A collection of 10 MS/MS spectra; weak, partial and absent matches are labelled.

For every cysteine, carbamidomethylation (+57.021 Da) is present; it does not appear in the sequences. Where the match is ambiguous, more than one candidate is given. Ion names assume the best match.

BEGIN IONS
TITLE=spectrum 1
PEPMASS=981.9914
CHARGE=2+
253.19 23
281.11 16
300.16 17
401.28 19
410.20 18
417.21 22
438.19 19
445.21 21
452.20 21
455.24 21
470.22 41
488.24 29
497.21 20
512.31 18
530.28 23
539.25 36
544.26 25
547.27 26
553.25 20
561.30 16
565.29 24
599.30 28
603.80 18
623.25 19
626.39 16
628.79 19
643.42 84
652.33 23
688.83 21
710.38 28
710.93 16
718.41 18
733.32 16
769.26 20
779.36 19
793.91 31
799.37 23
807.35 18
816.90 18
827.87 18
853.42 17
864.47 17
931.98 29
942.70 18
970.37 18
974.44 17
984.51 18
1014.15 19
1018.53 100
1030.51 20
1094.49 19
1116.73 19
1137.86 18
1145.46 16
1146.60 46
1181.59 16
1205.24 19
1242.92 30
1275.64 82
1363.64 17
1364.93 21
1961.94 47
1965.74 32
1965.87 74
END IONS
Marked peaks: 401.28 = y3; 470.22 = b5-18; 488.24 = b5; 512.31 = y4-18; 565.29 = y10-17^2; 626.39 = y5-17; 643.42 = y5; 793.91 = y14-18^2; 799.37 = b8-18; 853.42 = y15^2; 1018.53 = y9; 1145.46 = b11-17; 1146.60 = y10; 1275.64 = y11
Shortlist:
#1 ASVTESLEQCGSALELLR (0.90)
Calculated monoisotopic mass: 1961.9728 Da

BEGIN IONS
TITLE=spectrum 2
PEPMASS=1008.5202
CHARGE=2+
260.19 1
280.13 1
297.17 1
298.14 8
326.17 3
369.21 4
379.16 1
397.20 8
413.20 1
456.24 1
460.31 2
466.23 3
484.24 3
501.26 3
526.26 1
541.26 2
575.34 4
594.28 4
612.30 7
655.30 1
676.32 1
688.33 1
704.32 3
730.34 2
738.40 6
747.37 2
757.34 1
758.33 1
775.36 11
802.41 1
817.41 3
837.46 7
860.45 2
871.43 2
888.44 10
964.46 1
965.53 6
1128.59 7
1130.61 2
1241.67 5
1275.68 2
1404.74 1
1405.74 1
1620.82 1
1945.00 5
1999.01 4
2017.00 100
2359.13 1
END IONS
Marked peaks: 260.19 = y2; 280.13 = b3-18; 298.14 = b3; 326.17 = int PEV; 369.21 = a4; 397.20 = b4; 413.20 = int PEVS; 456.24 = a5; 460.31 = y4; 466.23 = b5-18; 484.24 = b5; 541.26 = int PEVSQ; 575.34 = y5; 594.28 = b6-18; 612.30 = b6; 704.32 = int PEVSQY; 738.40 = y6; 747.37 = a7; 757.34 = b7-18; 758.33 = b7-17; 775.36 = b7; 837.46 = y7; 860.45 = a8; 871.43 = b8-17; 888.44 = b8; 965.53 = y8; 1128.59 = y9; 1241.67 = y10; 1404.74 = y11; 1405.74 = y11 iso1; 1945.00 = y16
Shortlist:
#1 APEVSQYIYQVYDSILK (0.99)
Calculated monoisotopic mass: 2015.0252 Da

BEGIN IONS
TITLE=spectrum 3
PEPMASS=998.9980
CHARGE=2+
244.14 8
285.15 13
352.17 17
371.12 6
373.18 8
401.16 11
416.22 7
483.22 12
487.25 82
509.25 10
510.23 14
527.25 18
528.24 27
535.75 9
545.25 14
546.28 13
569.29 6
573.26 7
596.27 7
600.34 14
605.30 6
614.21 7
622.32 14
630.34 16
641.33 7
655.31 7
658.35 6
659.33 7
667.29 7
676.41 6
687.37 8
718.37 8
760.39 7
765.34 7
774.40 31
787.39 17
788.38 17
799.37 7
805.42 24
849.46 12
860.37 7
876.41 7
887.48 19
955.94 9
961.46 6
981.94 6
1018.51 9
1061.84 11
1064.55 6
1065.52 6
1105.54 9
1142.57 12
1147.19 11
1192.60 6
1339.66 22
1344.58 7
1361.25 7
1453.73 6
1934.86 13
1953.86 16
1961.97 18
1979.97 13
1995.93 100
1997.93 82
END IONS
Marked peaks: 416.22 = int NSTL; 487.25 = y4; 527.25 = b5-18; 545.25 = b5; 600.34 = y5; 630.34 = a6; 641.33 = b6-17; 658.35 = b6; 687.37 = y6; 718.37 = y13-17^2; 774.40 = y7; 787.39 = b7-18; 788.38 = b7-17; 805.42 = b7; 887.48 = y8; 961.46 = b9-18; 1018.51 = y9; 1105.54 = y10; 1192.60 = y11; 1339.66 = y12
Shortlist:
#1 LENSTLFSSMLSSLPQDK (0.99)
Calculated monoisotopic mass: 1995.9823 Da

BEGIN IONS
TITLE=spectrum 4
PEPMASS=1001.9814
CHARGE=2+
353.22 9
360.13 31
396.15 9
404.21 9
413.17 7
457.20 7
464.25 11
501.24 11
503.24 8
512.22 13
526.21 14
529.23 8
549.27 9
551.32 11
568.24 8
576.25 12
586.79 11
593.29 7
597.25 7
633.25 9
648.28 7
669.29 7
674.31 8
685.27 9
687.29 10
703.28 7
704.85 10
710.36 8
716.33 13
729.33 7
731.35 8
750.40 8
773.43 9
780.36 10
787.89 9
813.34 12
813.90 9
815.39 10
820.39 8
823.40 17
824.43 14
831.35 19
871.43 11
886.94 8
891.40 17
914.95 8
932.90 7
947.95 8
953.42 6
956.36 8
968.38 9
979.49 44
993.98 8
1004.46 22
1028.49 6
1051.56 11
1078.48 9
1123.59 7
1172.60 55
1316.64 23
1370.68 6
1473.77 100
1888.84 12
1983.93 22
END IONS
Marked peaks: 360.13 = b3; 413.17 = b4-18; 457.20 = int EAQQ; 464.25 = y4; 593.29 = y5; 669.29 = b6-18; 687.29 = b6; 813.34 = b8-18; 813.90 = y17-17^2; 831.35 = b8; 886.94 = y18^2; 968.38 = b10-17; 1172.60 = y12; 1316.64 = y14
Shortlist:
#1 TEEAQQGSPGPSGALESMVK (0.90)
Calculated monoisotopic mass: 2001.9313 Da

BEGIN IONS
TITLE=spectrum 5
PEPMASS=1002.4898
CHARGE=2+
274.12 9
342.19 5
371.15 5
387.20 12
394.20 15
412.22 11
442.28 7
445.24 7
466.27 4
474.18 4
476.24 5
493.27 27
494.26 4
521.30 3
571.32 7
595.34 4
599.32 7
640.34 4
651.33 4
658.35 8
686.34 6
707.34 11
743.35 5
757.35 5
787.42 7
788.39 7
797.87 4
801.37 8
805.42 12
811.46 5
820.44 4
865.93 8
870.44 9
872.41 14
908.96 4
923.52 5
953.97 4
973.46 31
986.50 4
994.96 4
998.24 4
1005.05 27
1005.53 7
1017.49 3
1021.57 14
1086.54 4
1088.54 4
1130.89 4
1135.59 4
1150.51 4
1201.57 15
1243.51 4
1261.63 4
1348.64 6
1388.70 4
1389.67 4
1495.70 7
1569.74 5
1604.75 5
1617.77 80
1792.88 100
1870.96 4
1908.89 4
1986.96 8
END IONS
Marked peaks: 274.12 = b2; 387.20 = b3; 686.34 = y12-18^2; 743.35 = b7; 757.35 = y6; 865.93 = y15^2; 870.44 = y7; 1261.63 = y10; 1389.67 = y12; 1617.77 = y14
Shortlist:
#1 SWLPMGADYIIM(+15.99)NYSVK (0.90)
Calculated monoisotopic mass: 2002.9533 Da

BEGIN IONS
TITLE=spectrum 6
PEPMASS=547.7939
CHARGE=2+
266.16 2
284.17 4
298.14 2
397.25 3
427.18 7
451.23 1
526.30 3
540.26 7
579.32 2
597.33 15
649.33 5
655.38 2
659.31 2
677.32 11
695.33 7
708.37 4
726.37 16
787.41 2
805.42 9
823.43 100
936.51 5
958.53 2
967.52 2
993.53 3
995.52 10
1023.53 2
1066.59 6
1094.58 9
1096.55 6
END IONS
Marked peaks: 266.16 = y2-18; 284.17 = y2; 298.14 = int PEA; 397.25 = y3; 427.18 = int PEAE; 451.23 = int AEIH; 526.30 = y4; 540.26 = int PEAEI; 579.32 = y5-18; 597.33 = y5; 677.32 = int PEAEIH; 708.37 = y6-18; 726.37 = y6; 805.42 = y7-18; 823.43 = y7; 936.51 = y8; 993.53 = y9; 1094.58 = precursor
Shortlist:
#1 TGLPEAEIHK (0.99)
Calculated monoisotopic mass: 1093.5768 Da

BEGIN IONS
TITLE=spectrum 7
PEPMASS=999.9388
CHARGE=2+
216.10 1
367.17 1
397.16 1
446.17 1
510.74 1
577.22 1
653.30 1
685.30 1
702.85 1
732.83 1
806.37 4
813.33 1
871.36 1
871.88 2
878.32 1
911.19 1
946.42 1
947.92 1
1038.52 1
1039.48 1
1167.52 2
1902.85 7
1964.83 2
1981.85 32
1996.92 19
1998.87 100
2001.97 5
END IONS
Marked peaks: 446.17 = b4; 510.74 = y9-18^2; 685.30 = b6-18; 1167.52 = y10; 1998.87 = precursor
Shortlist:
#1 QEMGKEEEENESFGLSR (0.60)

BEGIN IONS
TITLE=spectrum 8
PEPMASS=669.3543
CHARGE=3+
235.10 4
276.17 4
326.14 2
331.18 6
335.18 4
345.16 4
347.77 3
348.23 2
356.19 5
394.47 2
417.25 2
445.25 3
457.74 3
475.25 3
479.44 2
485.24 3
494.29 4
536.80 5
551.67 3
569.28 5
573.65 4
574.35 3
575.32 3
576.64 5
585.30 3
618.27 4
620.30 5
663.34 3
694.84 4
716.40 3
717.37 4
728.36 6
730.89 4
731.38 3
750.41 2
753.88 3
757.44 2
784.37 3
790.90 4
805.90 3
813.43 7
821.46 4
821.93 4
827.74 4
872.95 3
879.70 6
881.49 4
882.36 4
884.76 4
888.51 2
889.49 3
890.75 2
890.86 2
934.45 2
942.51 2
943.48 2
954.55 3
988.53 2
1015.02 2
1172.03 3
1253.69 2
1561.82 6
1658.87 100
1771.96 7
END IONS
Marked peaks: 445.25 = b4; 730.89 = y12^2; 942.51 = y8; 1561.82 = y13; 1658.87 = y14; 1771.96 = y15
Shortlist:
#1 AYLPTYLQNWSPARPTK (0.90)
Calculated monoisotopic mass: 2005.0421 Da

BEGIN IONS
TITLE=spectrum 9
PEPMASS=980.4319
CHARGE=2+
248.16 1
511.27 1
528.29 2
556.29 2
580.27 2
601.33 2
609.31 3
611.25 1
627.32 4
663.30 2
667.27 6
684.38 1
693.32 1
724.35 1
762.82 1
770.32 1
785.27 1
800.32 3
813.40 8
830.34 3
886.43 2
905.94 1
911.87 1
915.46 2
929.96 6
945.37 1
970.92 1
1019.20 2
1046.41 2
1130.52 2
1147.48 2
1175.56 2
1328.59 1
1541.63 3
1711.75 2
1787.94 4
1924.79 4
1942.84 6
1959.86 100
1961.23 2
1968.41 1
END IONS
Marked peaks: 248.16 = y2; 528.29 = a5; 556.29 = b5; 609.31 = b6-18; 627.32 = b6; 667.27 = y6; 813.40 = b7; 830.34 = y7; 945.37 = y8; 1046.41 = y9; 1130.52 = b10; 1541.63 = y13; 1711.75 = y15; 1959.86 = precursor
Shortlist:
#1 FTIGHAWTTDYGCSDTK (0.99)
Calculated monoisotopic mass: 1958.8469 Da

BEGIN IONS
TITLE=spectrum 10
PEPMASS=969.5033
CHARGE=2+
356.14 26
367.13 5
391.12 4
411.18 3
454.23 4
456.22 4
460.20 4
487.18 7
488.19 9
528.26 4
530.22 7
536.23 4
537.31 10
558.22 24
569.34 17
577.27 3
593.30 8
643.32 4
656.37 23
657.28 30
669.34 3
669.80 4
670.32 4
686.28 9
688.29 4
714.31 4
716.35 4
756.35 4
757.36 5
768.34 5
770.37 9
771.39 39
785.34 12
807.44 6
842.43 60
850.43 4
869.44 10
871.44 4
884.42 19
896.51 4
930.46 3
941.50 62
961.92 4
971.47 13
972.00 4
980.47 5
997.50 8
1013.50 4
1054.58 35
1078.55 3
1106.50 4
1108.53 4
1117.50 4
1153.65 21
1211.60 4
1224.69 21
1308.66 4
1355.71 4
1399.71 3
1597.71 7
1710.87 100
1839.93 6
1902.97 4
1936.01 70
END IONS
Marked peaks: 356.14 = int PEE; 454.23 = b4; 487.18 = int PEEM; 558.22 = int PEEMA; 569.34 = y5; 656.37 = y6; 657.28 = int PEEMAV; 714.31 = b6; 771.39 = y7; 785.34 = b7; 842.43 = y8; 884.42 = b8; 941.50 = y9; 980.47 = b9-17; 997.50 = b9; 1054.58 = y10; 1078.55 = b10-18; 1153.65 = y11; 1224.69 = y12; 1710.87 = y16
Shortlist:
#1 VQPEEMAVLVADSPISPR (0.99)
Calculated monoisotopic mass: 1936.9928 Da

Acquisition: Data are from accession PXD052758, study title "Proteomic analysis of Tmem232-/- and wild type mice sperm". Sample origin: Mus musculus. The proteins were cleaved with trypsin. The mass spectrometer used for acquisition was timsTOF Pro. The peak lists were processed by MaxQuant, which moves fragments of known charge to their 1+ m/z.